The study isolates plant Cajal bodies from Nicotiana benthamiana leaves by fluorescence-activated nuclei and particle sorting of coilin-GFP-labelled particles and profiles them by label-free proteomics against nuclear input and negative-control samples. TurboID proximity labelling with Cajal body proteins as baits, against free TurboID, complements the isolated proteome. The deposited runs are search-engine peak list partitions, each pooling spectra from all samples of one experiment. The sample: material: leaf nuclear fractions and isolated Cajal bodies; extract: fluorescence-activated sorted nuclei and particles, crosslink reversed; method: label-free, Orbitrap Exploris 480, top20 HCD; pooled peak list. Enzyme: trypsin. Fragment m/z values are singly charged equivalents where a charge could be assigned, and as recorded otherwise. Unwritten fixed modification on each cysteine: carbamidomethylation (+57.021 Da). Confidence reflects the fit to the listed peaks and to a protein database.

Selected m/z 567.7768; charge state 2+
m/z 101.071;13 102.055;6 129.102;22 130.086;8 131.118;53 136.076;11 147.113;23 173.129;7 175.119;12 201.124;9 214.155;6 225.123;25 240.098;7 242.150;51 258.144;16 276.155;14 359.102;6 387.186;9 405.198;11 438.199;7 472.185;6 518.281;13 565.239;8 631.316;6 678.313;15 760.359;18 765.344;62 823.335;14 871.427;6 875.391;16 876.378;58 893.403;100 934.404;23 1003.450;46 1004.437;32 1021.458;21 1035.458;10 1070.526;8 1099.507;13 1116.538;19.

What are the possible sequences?
1) LQQSCLEEK, 0.99

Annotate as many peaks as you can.
101.071 → imm. Q
102.055 → imm. E
129.102 → y1-H2O
130.086 → y1-NH3
147.113 → y1
214.155 → a2
225.123 → b2-NH3
242.150 → b2
258.144 → y2-H2O
276.155 → y2
387.186 → y3-H2O
405.198 → y3
438.199 → y7-H2O^2+
518.281 → y4
678.313 → y5
765.344 → y6
875.391 → y7-H2O
876.378 → y7-NH3
893.403 → y7
1003.450 → y8-H2O
1004.437 → y8-NH3
1021.458 → y8

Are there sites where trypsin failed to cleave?
None present.

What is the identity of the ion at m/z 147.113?
The annotation at m/z 147.113 is y1, which stands for the last residue (K), charge 1+.